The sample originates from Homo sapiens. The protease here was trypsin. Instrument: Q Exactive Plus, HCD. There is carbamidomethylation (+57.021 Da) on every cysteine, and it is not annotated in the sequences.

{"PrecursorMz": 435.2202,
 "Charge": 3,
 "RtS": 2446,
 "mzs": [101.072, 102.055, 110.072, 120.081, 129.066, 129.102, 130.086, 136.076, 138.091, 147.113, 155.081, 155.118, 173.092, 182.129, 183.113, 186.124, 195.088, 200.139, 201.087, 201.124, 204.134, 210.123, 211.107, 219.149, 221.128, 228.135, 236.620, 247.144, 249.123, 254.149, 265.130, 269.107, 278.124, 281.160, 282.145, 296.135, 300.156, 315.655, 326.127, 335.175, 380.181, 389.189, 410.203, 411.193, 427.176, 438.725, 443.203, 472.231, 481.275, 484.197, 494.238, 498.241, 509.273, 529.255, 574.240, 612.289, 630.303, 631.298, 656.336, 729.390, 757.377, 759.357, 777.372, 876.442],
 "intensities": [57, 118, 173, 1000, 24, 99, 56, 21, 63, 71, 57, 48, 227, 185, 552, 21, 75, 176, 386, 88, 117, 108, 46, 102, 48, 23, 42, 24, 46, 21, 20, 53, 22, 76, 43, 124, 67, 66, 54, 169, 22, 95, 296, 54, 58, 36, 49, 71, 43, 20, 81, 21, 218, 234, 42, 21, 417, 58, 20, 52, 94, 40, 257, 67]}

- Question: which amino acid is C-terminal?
  Lysine (K).

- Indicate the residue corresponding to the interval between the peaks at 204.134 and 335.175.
  gap=131.041; residue=methionine (M); residue mass=131.040

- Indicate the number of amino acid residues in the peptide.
  Its length is 12 residues.

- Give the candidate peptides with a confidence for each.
  QVAEVFTGHMGK
Posterior probability: 99%

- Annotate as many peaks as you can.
  y1: 147.113
y2: 204.134
y3: 335.175
y4: 472.231
y4++: 236.620
y5: 529.255
y5++: 265.130
y6: 630.303
y6++: 315.655
y7: 777.372
y7++: 389.189
y8: 876.442
y8++: 438.725
b2: 228.135
y1-H2O: 129.102
y1-NH3: 130.086
y2-H2O: 186.124
y6-H2O: 612.289
y7-H2O: 759.357
y7-H2O++: 380.181
y9-H2O++: 494.238
b2-H2O: 210.123
b2-NH3: 211.107
b3-H2O: 281.160
b3-NH3: 282.145
b4-H2O: 410.203
b5-H2O: 509.273
b6-H2O: 656.336
a1: 101.072
a2: 200.139
int AE-CO: 173.092
int GH: 195.088
int AE: 201.087
int VF-CO: 219.149
int FT-CO: 221.128
int VF: 247.144
int FT: 249.123
int HM: 269.107
int TGH-H2O: 278.124
int TGH: 296.135
int VAE: 300.156
int GHM: 326.127
int TGHM: 427.176
int FTGH: 443.203
imm(E): 102.055
imm(H): 110.072
imm(F): 120.081

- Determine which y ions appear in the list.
  y1, y2, y3, y4, y5, y6, y7 and y8.

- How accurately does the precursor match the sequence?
  The expected m/z is 435.2203, making the error -0.2 ppm.